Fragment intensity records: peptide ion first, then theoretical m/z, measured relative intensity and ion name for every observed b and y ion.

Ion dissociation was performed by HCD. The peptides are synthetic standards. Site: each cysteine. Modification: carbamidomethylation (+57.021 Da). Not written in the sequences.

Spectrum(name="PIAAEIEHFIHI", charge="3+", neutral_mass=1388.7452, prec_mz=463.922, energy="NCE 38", peakList=[(132.102, 13, "y1"), (211.144, 37, "b2"), (269.161, 100, "y2"), (282.181, 21, "b3"), (333.690, 13, "y5²⁺"), (353.218, 13, "b4"), (382.245, 22, "y3"), (398.211, 38, "y6²⁺"), (431.227, 21, "b8²⁺"), (454.753, 7, "y7²⁺"), (482.261, 19, "b5"), (504.761, 3, "b9²⁺"), (519.274, 4, "y8²⁺"), (529.313, 20, "y4"), (554.793, 8, "y9²⁺"), (590.311, 5, "y10²⁺"), (595.345, 4, "b6"), (666.372, 21, "y5"), (724.388, 7, "b7"), (795.415, 16, "y6"), (861.446, 6, "b8"), (908.499, 8, "y7"), (1037.542, 4, "y8"), (1108.579, 4, "y9"), (1179.616, 2, "y10")])

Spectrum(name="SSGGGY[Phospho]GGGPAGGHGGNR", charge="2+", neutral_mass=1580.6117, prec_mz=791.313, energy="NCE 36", peakList=[(175.119, 14, "y1"), (346.183, 14, "y3"), (403.205, 73, "y4"), (411.702, 14, "y9²⁺"), (468.723, 12, "y11²⁺"), (497.234, 9, "y12²⁺"), (540.264, 35, "y5"), (597.285, 35, "y6"), (618.749, 11, "y13²⁺"), (647.260, 27, "y14²⁺"), (654.307, 89, "y7"), (675.770, 35, "y15²⁺"), (704.281, 46, "y16²⁺"), (725.344, 8, "y8"), (747.797, 15, "y17²⁺"), (822.397, 68, "y9"), (879.418, 49, "y10"), (936.439, 38, "y11"), (993.461, 100, "y12")])

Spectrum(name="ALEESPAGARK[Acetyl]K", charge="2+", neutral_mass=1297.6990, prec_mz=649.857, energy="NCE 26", peakList=[(147.113, 4, "y1"), (185.128, 27, "b2"), (314.171, 19, "b3"), (317.218, 3, "y2"), (385.238, 11, "y7²⁺"), (428.754, 20, "y8²⁺"), (443.214, 14, "b4"), (473.319, 4, "y3"), (493.275, 25, "y9²⁺"), (530.246, 16, "b5"), (544.357, 2, "y4"), (557.796, 62, "y10²⁺"), (576.804, 1, "b11²⁺"), (601.378, 13, "y5"), (614.338, 15, "y11²⁺"), (672.415, 8, "y6"), (698.336, 1, "b7"), (769.468, 100, "y7"), (856.500, 52, "y8"), (982.495, 3, "b10"), (985.543, 27, "y9"), (1114.585, 19, "y10"), (1152.601, 5, "b11")])

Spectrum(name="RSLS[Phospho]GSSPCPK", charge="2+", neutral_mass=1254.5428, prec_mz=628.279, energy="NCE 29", peakList=[(147.113, 8, "y1"), (244.140, 7, "b2"), (244.166, 100, "y2"), (404.196, 7, "y3"), (501.249, 18, "y4"), (588.281, 88, "y5"), (755.308, 4, "b7"), (1012.392, 24, "b9")])

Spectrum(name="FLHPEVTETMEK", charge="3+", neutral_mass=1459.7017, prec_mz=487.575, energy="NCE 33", peakList=[(147.113, 47, "y1"), (261.160, 6, "b2"), (276.155, 37, "y2"), (312.661, 18, "b5²⁺"), (369.671, 5, "y6²⁺"), (398.219, 100, "b3"), (407.196, 29, "y3"), (412.719, 5, "b7²⁺"), (477.240, 3, "b8²⁺"), (495.271, 4, "b4"), (508.244, 70, "y4"), (532.252, 9, "y9²⁺"), (600.782, 6, "y10²⁺"), (624.314, 67, "b5"), (637.286, 45, "y5"), (657.324, 4, "y11²⁺"), (723.382, 33, "b6"), (738.334, 52, "y6"), (824.430, 8, "b7"), (837.402, 12, "y7"), (953.473, 5, "b8"), (966.445, 3, "y8"), (1063.498, 22, "y9")])

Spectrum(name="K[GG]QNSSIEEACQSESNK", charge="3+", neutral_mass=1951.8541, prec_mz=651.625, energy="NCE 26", peakList=[(147.113, 10, "y1"), (261.156, 10, "y2"), (346.664, 3, "y6²⁺"), (348.188, 28, "y3"), (371.204, 10, "b2"), (386.701, 6, "b6²⁺"), (426.679, 35, "y7²⁺"), (451.222, 21, "b7²⁺"), (462.198, 20, "y8²⁺"), (477.230, 18, "y4"), (485.247, 5, "b3"), (515.744, 42, "b8²⁺"), (526.719, 5, "y9²⁺"), (551.262, 18, "b9²⁺"), (564.262, 55, "y5"), (572.279, 6, "b4"), (591.241, 11, "y10²⁺"), (631.278, 5, "b10²⁺"), (659.311, 42, "b5"), (692.321, 45, "y6"), (695.307, 7, "b11²⁺"), (738.823, 10, "b12²⁺"), (772.395, 56, "b6"), (803.344, 4, "b13²⁺"), (852.352, 100, "y7"), (901.437, 38, "b7"), (923.389, 60, "y8"), (1030.480, 28, "b8"), (1052.431, 46, "y9"), (1101.517, 28, "b9"), (1181.474, 24, "y10"), (1261.548, 4, "b10")])

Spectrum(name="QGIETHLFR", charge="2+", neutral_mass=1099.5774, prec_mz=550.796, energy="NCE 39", peakList=[(175.119, 67, "y1"), (186.087, 34, "b2"), (286.669, 38, "y4²⁺"), (299.171, 14, "b3"), (322.187, 60, "y2"), (337.193, 18, "y5²⁺"), (401.714, 4, "y6²⁺"), (435.271, 70, "y3"), (458.256, 3, "y7²⁺"), (486.767, 4, "y8²⁺"), (572.330, 73, "y4"), (673.378, 96, "y5"), (802.421, 100, "y6"), (915.505, 31, "y7"), (972.526, 28, "y8")])

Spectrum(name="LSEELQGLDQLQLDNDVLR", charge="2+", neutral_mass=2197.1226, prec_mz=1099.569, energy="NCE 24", peakList=[(175.119, 20, "y1"), (288.203, 11, "y2"), (387.271, 13, "y3"), (459.209, 23, "b4"), (502.298, 10, "y4"), (572.293, 22, "b5"), (616.341, 15, "y5"), (700.351, 41, "b6"), (731.368, 47, "y6"), (757.373, 19, "b7"), (813.926, 14, "y14²⁺"), (844.452, 56, "y7"), (870.457, 36, "b8"), (934.989, 8, "y16²⁺"), (972.511, 60, "y8"), (985.484, 18, "b9"), (999.511, 7, "y17²⁺"), (1085.595, 34, "y9"), (1113.542, 13, "b10"), (1213.654, 26, "y10"), (1226.626, 20, "b11"), (1328.680, 63, "y11"), (1354.685, 12, "b12"), (1441.765, 18, "y12"), (1467.769, 12, "b13"), (1498.786, 100, "y13"), (1626.845, 26, "y14"), (1739.929, 6, "y15")])